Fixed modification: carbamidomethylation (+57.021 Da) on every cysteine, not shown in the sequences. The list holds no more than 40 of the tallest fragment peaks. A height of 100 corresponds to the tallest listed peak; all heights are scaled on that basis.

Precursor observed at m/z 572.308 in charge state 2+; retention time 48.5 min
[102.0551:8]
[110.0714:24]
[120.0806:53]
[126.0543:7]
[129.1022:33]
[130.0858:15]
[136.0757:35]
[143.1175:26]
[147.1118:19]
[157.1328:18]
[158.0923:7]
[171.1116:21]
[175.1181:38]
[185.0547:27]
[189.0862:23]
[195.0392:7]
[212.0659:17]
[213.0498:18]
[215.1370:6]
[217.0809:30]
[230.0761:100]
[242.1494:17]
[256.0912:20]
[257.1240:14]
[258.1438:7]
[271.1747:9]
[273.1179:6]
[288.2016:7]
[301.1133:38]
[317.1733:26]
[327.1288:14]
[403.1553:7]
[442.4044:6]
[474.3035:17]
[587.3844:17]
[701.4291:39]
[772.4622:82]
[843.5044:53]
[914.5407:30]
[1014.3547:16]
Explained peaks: y1 = 175.1181, y2 = 288.2016, y4 = 474.3035, y5 = 587.3844, y6 = 701.4291, y7 = 772.4622, y8 = 843.5044, y9 = 914.5407, b2 = 230.0761, b3 = 301.1133, y1-NH3 = 158.0923, y2-NH3 = 271.1747, b2-H2O = 212.0659, b2-NH3 = 213.0498, a3 = 273.1179, int(NAA) = 257.1240
Best hit: DNAAANLSVLR (very strong)
Modified residues: none | Formula: C47H82N16O17 | Share of listed intensity explained: 51% | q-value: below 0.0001 | Precursor neutral mass: 1142.601 Da

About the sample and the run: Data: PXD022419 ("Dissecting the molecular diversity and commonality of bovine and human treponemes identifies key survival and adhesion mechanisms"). The sample: material: cell pellet. The protease used was trypsin. Mass spectrometer used: Q Exactive.